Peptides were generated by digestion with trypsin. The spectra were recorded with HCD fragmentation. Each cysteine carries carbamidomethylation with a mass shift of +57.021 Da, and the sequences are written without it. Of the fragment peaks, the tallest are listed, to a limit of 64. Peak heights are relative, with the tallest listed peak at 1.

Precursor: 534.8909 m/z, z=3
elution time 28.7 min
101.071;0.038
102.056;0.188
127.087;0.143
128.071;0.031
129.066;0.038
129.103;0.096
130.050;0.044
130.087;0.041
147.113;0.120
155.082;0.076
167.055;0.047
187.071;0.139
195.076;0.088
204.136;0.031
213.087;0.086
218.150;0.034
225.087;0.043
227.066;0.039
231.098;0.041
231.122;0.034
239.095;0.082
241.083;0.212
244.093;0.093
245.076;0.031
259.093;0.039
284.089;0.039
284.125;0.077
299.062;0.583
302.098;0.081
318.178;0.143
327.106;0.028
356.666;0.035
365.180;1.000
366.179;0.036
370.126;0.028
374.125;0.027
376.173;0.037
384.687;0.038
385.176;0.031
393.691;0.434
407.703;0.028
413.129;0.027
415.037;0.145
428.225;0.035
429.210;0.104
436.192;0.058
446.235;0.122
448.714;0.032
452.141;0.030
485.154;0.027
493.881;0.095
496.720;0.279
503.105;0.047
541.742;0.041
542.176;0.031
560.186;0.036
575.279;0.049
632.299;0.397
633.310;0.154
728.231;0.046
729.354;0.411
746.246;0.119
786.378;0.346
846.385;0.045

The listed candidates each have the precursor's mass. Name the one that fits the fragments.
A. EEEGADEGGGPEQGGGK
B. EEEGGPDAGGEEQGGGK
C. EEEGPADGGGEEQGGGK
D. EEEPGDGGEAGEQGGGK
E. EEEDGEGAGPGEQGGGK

Choice E (EEEDGEGAGPGEQGGGK). The b and y ion matches total 10 for A, 6 for B, 6 for C, 7 for D and 14 for E.

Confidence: 99%
What each peak is: 365.180: y8++ | 393.691: y9++ | 729.354: y8 | 632.299: y7 | 786.378: y9 | 241.083: b2-H2O | 102.056: a1 | 318.178: y4 | 127.087: internal-GP-CO | 187.071: internal-GE | 446.235: y5 | 147.113: y1 | 746.246: b7 | 429.210: y10++ | 129.103: y1-H2O | 244.093: internal-GEG | 302.098: internal-EDG | 284.125: internal-PGE | 155.082: internal-GP | 575.279: y6 | 231.098: a2 | 130.087: y1-NH3 | 227.066: internal-ED-H2O | 259.093: b2 | 284.089: internal-EDG-H2O | 384.687: y9-H2O++ | 129.066: internal-GA | 101.071: immonium Q | 560.186: b5 | 356.666: y8-NH3++ | 448.714: y11-H2O++ | 245.076: internal-ED | 204.136: y2 | 385.176: y9-NH3++ | 542.176: b5-H2O | 370.126: b3-H2O | 485.154: b4-H2O